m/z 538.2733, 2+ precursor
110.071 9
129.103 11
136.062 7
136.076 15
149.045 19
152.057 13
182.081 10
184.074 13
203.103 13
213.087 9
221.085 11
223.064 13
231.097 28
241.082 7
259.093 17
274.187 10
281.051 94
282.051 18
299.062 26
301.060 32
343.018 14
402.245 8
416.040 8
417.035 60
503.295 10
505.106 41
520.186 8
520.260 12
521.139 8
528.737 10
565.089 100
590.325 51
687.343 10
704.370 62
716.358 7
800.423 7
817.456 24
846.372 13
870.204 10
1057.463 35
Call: EELNSTQRV 0.99
Modified residues: none
Calculated mass: 1074.5306 Da
Error: +1.4 ppm
Explained intensity: 27%
Bonds covered: 6 of 8
Taxon: Homo sapiens
Order not shown by the fragments: R8-V9
Annotation:
ion	m/z
y(6)	704.370
y(5)	590.325
a(2)	231.097
y(7)	817.456
b(2)	259.093
y(4)	503.295
y(2)	274.187
y(6)-NH3	687.343
y(3)	402.245
b(2)-H2O	241.082
y(7)-NH3	800.423

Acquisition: Organism: Homo sapiens. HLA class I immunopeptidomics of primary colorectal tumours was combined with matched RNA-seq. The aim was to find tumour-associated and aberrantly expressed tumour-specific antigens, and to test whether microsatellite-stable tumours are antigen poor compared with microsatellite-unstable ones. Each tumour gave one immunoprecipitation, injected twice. No protease digestion was performed before the peptides were measured. Analysis was carried out on Orbitrap Ascend.